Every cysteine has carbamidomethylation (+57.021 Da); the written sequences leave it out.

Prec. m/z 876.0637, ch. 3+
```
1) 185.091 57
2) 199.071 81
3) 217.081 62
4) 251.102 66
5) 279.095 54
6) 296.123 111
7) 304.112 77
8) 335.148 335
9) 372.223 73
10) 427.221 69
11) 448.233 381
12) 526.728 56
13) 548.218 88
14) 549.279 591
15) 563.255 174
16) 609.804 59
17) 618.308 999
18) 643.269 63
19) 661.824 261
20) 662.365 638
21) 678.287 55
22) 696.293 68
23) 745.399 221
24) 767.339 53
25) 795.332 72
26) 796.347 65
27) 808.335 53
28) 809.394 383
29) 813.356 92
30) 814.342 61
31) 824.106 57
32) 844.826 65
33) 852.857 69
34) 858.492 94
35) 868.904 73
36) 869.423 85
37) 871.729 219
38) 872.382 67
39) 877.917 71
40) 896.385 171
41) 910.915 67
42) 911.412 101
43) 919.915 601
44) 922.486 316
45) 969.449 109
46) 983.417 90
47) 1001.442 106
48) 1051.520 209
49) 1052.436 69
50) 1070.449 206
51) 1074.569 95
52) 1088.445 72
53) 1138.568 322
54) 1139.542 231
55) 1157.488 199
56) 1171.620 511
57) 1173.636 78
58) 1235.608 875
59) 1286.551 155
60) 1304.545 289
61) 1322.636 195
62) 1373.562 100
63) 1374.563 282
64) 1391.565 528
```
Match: EAGPAHSYTSSSESPSELM[Oxidation]LTLCR
Match confidence: 0.99
Theoretical neutral mass: 2625.1687 Da | Explained intensity: 70% | Protein match: E1A-binding protein p400 (EP400, Q96L91) | Position in protein: 1796-1819 | Order taken from the database: E1-H6, S7-Y8, T9-S10, S12-E13, C23-R24
Peaks accounted for: 335.148 y_2 | 448.233 y_3 | 549.279 y_4 | 662.365 y_5 | 809.394 y_6 | 922.486 y_7 | 1051.520 y_8 | 1138.568 y_9 | 1235.608 y_10 | 618.308 y_10 2+ | 1322.636 y_11 | 661.824 y_11 2+ | 563.255 b_6 | 813.356 b_8 | 1001.442 b_10 | 1088.445 b_11 | 1304.545 b_13 | 1391.565 b_14 | 696.293 b_14 2+ | 852.857 b_17 2+ | 745.399 y_6-CH4SO | 609.804 y_10-NH3 2+ | 795.332 b_8-H2O | 896.385 b_9-H2O | 983.417 b_10-H2O | 1070.449 b_11-H2O | 1157.488 b_12-H2O | 1286.551 b_13-H2O | 1373.562 b_14-H2O | 185.091 internal SP | 199.071 internal SE-H2O | 217.081 internal SE | 251.102 internal SY | 304.112 internal SSE | 427.221 internal PSEL

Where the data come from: Organism: Homo sapiens. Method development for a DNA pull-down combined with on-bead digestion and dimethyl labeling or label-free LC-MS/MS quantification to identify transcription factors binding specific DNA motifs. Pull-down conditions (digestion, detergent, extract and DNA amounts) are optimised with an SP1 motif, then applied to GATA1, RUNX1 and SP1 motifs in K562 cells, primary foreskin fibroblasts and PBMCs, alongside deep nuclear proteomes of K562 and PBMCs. Recorded for this sample: strain: K562; treatment: none (nuclear proteome); extract: nuclear extract, FASP digest; method: label-free, SAX fractionation; fraction: SAX pH 5. The enzyme used for digestion was trypsin. Fragmented using HCD.